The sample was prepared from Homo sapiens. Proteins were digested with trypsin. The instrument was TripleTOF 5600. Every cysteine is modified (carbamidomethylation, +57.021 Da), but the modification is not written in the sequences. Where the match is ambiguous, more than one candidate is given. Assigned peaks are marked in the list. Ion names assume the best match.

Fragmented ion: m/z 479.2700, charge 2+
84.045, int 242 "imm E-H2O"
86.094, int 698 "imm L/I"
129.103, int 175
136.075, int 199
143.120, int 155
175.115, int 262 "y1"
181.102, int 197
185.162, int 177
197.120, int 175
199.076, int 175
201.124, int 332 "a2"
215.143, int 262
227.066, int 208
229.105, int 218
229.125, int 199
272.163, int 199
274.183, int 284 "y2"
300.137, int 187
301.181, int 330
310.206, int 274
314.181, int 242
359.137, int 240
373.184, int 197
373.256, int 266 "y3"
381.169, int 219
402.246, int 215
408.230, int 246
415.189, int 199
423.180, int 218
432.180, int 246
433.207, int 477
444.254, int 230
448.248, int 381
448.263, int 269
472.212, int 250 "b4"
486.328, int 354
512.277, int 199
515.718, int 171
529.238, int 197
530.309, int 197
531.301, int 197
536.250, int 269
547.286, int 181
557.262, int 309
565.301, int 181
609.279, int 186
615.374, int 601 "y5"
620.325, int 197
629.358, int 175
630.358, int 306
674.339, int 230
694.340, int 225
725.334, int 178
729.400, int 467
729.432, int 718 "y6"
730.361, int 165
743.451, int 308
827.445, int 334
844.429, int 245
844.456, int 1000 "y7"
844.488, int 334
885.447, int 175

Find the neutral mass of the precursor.
M = (m/z − 1.00728) × 2 = 956.525 Da.

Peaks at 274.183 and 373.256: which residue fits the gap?
A difference of 99.073 is observed; it matches valine (V), residue mass 99.068.

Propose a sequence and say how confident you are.
IDNELVVR
Reliability: 0.99
Other candidates: none